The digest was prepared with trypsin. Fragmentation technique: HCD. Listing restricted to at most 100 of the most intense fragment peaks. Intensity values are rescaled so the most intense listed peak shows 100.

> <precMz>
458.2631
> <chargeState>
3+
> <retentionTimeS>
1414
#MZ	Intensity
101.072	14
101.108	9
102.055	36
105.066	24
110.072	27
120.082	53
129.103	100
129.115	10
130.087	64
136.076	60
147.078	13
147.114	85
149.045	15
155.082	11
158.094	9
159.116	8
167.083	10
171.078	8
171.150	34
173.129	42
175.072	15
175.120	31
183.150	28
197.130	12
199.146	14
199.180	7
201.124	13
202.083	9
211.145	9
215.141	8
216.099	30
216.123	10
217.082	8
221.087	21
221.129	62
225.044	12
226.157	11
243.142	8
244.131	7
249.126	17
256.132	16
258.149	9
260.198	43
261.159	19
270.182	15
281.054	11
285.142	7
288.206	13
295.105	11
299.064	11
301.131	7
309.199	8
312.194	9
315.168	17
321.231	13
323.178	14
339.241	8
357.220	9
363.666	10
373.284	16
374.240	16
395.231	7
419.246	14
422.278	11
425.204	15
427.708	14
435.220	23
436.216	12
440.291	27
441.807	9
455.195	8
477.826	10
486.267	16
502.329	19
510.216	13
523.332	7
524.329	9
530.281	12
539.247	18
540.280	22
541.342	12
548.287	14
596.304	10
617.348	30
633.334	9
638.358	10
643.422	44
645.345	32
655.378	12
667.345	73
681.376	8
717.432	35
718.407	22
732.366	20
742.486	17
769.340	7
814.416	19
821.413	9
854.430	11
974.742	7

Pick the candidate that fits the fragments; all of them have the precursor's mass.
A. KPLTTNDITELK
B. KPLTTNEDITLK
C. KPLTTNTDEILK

Candidate C: KPLTTNTDEILK. Matched b and y ion counts: 8 for A, 8 for B and 11 for C.

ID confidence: secure
Peak labels: 147.11 (y1), 260.20 (y2), 373.28 (y3), 502.33 (y4), 617.35 (y5), 718.41 (y6), 226.16 (b2), 339.24 (b3), 440.29 (b4), 541.34 (b5), 655.38 (b6), 129.10 (y1-H2O), 130.09 (y1-NH3), 105.07 (b2-NH3 2+), 321.23 (b3-H2O), 422.28 (b4-H2O), 523.33 (b5-H2O), 638.36 (b6-NH3), 854.43 (b8-NH3), 548.29 (b10-H2O 2+), 101.11 (a1), 312.19 (PLT internal), 102.06 (imm. E)